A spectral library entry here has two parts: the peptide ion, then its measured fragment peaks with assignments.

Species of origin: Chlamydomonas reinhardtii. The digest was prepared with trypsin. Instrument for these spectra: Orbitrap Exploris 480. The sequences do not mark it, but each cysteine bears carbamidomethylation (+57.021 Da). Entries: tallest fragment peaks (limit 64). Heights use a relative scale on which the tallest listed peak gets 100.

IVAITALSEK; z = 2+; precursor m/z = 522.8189
155.118 (5) 156.078 (3)
157.134 (7) [internal-AI-CO] 171.113 (2) [internal-VA]
173.093 (3) [internal-TA] 173.129 (2) [internal-LS-CO]
175.119 (9) 183.113 (6) [internal-LS-H2O]
185.129 (5) [internal-AI] 185.165 (88) [a_2]
197.129 (2) [internal-IT-H2O] 199.181 (3)
200.140 (36) 201.124 (2) [internal-LS]
210.026 (2) 211.108 (2)
213.160 (42) [b_2] 215.140 (2) [internal-IT]
228.135 (10) 235.108 (7)
244.166 (2) 258.146 (3) [y_2-H2O]
268.166 (5) [internal-AIT-H2O] 276.157 (3) [y_2]
284.197 (14) [b_3] 286.176 (7) [internal-AIT]
339.203 (10) 341.221 (2)
342.222 (3) 357.214 (9) [internal-AITA]
363.188 (17) [y_3] 373.209 (2) [internal-TALS]
466.229 (2) 470.298 (4)
475.272 (2) 476.272 (10) [y_4]
488.981 (2) 531.293 (3)
537.266 (2) 539.321 (3)
547.309 (13) [y_5] 555.276 (2)
557.332 (2) 588.312 (3)
589.314 (5) 590.318 (8)
630.350 (2) [y_6-H2O] 648.357 (36) [y_6]
668.360 (2) 686.365 (2)
702.399 (7) 703.401 (13)
731.405 (6) 761.442 (20) [y_7]
784.388 (2) 814.473 (5) [y_8-H2O]
815.482 (8) 816.483 (17)
817.488 (24) 818.428 (13)
832.479 (100) [y_8] 833.584 (2)
931.547 (15) [y_9] 940.554 (5)
Posterior probability: 0.99

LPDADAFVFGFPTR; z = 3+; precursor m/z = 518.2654
155.082 (10) 167.056 (14)
171.114 (6) [internal-PT-CO] 174.034 (10)
175.120 (28) [y_1] 177.103 (9) [internal-FG-CO]
183.150 (8) [a_2] 187.114 (5) [y_3^2+]
199.108 (6) [internal-PT] 205.098 (13) [internal-FG]
211.145 (5) [b_2] 213.087 (12) [internal-PD]
219.114 (3) [internal-AF] 221.085 (18)
223.065 (7) 223.082 (5)
225.044 (7) 239.097 (11)
241.093 (4) 249.111 (4)
255.147 (4) 259.141 (6) [y_2-NH3]
260.649 (6) [y_4^2+] 276.168 (8) [y_2]
281.052 (37) 284.125 (17) [internal-PDA]
299.062 (74) 313.189 (4)
334.140 (4) [internal-DAF] 341.018 (7)
344.977 (18) 356.193 (26) [y_3-NH3]
359.029 (14) 373.137 (4) [internal-DADA]
373.220 (56) [y_3] 381.141 (7)
399.151 (36) [internal-PDAD] 415.038 (28)
442.195 (7) 452.180 (7)
462.219 (5) 470.187 (15) [internal-PDADA]
494.227 (6) [b_5-H2O] 503.263 (5) [y_4-NH3]
512.237 (8) [b_5] 520.288 (26) [y_4]
555.277 (13) [a_6] 566.281 (3)
577.310 (100) [y_5] 577.365 (6)
583.273 (24) [b_6] 589.263 (8)
599.247 (3) 617.257 (21) [internal-PDADAF]
688.329 (5) 702.347 (19) [a_7]
707.354 (4) [y_6-NH3] 716.330 (8)
724.379 (75) [y_6] 730.342 (15) [b_7]
802.418 (4) 823.448 (6) [y_7]
824.453 (6) 829.411 (7) [b_8]
Posterior probability: 0.99

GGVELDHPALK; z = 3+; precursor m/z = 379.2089
120.081 (33) 127.087 (5)
129.067 (8) 129.103 (52) [y_1-H2O]
130.087 (18) [y_1-NH3] 133.098 (44)
141.103 (6) 143.118 (4)
147.113 (27) [y_1] 156.078 (6)
157.098 (5) 158.093 (4)
166.087 (17) 169.098 (17)
175.120 (19) 183.114 (4)
185.130 (7) 185.166 (4)
187.108 (100) 197.130 (7)
199.145 (6) 199.181 (8)
201.124 (8) 204.135 (6)
209.129 (6) 214.119 (4) [b_3]
214.156 (10) 215.103 (19)
215.139 (21) 219.150 (53)
225.099 (9) 229.119 (6)
229.138 (5) 232.167 (5)
247.145 (23) 248.161 (6)
253.095 (4) 260.197 (13) [y_2]
282.183 (7) [internal-PAL] 288.205 (4)
294.155 (4) 331.236 (5) [y_3]
331.685 (4) [y_6-H2O^2+] 340.691 (9) [y_6^2+]
361.220 (4) 373.259 (5)
388.229 (5) [y_7-H2O^2+] 418.267 (17)
428.287 (51) [y_4] 449.216 (8)
452.747 (14) [y_8-H2O^2+] 477.209 (18)
486.342 (5) 531.300 (4)
531.350 (26) 532.311 (5)
534.272 (6) 565.349 (6) [y_5]
587.352 (4) 630.421 (8)
645.304 (6) 669.371 (5)
680.375 (24) [y_6] 687.441 (13)
Posterior probability: 0.99